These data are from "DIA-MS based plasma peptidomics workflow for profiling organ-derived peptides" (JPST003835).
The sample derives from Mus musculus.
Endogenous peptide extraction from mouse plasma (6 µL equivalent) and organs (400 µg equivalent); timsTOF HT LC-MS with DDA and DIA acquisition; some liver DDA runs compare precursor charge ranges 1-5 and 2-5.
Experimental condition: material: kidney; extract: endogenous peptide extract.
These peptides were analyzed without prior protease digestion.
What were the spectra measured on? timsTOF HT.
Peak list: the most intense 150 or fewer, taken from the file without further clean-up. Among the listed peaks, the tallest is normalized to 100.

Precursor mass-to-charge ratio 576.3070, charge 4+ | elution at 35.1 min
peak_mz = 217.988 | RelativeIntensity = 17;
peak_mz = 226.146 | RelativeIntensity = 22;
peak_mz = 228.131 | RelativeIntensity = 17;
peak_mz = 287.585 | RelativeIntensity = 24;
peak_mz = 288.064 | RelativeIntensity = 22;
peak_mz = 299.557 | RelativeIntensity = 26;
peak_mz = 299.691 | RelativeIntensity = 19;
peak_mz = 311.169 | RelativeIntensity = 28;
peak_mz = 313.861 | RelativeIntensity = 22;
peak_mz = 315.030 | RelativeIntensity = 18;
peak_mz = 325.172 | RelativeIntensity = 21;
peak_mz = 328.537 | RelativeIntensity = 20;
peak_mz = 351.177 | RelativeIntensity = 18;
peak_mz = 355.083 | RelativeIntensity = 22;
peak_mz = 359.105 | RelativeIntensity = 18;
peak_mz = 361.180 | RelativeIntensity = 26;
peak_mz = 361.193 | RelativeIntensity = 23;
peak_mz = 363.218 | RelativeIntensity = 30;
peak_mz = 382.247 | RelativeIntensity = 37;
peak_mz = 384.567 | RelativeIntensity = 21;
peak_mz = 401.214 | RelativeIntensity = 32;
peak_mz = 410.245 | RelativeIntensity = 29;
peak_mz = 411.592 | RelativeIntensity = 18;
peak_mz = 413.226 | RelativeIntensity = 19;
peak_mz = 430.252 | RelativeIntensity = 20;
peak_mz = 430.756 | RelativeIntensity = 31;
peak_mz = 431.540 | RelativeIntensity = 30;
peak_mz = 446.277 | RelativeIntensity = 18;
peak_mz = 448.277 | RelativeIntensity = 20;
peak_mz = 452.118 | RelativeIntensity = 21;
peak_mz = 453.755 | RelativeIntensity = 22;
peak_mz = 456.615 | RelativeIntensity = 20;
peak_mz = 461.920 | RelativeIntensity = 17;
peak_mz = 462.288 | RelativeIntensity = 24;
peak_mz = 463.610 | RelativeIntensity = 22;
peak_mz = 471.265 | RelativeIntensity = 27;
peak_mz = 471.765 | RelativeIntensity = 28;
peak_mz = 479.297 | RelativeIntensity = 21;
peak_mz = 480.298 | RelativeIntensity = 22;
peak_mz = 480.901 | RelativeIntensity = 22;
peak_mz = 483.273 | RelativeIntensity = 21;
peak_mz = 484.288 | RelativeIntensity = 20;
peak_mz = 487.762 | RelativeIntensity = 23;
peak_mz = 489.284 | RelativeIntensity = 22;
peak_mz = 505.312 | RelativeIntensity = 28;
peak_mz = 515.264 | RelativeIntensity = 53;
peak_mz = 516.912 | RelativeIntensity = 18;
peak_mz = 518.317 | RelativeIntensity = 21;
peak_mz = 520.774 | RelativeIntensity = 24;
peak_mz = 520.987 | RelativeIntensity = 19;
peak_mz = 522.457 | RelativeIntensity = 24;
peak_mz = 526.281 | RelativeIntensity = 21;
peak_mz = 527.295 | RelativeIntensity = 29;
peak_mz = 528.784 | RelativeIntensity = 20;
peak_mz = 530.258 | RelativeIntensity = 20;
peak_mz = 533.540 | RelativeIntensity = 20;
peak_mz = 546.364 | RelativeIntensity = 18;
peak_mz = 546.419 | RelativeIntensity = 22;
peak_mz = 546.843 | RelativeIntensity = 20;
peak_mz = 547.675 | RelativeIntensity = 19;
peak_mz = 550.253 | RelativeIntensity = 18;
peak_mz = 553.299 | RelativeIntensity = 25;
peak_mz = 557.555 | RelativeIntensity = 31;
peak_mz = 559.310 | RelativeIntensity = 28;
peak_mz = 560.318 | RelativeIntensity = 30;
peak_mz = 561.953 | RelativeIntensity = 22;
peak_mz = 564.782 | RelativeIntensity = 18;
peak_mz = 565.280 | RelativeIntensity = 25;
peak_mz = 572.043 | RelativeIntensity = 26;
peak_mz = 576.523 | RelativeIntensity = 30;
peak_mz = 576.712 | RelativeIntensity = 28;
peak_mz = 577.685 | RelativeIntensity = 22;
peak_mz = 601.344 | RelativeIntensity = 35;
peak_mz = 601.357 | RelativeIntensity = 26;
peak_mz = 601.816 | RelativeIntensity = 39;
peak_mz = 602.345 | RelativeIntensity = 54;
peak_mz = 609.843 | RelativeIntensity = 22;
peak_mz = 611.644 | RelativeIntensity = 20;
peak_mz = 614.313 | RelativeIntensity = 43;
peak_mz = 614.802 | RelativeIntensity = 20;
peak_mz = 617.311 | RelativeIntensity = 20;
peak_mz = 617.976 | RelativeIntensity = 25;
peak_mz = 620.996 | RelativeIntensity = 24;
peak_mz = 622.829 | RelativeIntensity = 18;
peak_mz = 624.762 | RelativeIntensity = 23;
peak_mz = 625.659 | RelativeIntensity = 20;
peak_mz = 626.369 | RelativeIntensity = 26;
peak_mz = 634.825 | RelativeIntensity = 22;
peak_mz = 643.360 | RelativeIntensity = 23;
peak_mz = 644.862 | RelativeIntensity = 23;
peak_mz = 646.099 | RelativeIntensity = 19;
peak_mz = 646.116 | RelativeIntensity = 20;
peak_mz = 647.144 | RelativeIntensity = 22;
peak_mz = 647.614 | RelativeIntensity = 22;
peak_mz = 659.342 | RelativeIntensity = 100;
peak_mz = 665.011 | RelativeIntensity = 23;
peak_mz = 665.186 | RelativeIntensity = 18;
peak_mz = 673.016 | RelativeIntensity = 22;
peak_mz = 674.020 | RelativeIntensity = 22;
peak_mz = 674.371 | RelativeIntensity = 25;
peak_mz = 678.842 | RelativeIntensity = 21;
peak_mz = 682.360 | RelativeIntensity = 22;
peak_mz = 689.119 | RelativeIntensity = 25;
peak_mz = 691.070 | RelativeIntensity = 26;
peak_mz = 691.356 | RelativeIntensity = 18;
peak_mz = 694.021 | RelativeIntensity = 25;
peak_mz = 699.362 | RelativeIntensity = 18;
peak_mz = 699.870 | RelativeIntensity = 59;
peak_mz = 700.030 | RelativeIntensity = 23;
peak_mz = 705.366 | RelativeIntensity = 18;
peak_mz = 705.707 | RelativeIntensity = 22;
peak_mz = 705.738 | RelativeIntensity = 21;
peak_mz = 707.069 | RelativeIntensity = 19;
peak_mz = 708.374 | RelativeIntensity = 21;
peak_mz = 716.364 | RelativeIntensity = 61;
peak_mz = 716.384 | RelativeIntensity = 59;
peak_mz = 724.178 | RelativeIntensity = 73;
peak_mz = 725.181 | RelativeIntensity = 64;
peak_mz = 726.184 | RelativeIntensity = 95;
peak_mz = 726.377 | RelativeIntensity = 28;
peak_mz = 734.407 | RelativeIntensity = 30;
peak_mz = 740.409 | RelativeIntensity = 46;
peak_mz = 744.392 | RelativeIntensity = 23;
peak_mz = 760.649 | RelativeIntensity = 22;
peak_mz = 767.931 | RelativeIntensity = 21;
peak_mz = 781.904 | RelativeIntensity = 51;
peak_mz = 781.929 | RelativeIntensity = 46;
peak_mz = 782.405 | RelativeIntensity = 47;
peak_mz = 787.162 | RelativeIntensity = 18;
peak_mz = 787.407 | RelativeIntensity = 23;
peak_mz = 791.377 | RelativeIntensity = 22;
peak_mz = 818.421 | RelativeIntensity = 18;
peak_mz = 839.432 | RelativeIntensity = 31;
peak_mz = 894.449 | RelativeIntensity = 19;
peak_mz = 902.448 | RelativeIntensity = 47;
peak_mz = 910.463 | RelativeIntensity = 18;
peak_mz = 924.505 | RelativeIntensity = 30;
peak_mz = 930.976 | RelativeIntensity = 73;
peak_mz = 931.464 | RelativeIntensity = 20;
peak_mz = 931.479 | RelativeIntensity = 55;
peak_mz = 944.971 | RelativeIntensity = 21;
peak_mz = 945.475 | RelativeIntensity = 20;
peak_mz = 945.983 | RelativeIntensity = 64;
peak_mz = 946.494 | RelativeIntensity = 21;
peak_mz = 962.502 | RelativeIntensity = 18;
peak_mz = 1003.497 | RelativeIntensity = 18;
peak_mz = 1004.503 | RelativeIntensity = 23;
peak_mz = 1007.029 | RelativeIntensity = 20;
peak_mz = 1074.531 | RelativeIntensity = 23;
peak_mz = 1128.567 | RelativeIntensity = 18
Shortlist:
  PKPGVFNFVNKATWDARNALG 0.90
Modified residues: none | Elemental formula: C106H160N30O28 | Calculated monoisotopic mass: 2301.2018 Da | Intensity explained: 13% | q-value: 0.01 | Residues whose order the peaks leave open: P1-V5, V9-N10, A16-A19, L20-G21
Peaks accounted for: 479.30 b5 | 572.04 parent-NH3++++ | 601.34 y6 | 601.82 y11++ | 626.37 b6 | 699.36 y13-H2O++ | 705.37 b19+++ | 705.71 b19+++ 13C | 708.37 y13++ | 716.36 y7 | 740.41 b7 | 781.90 y14++ | 782.41 y14++ 13C | 902.45 y8 | 1003.50 y9 | 1074.53 y10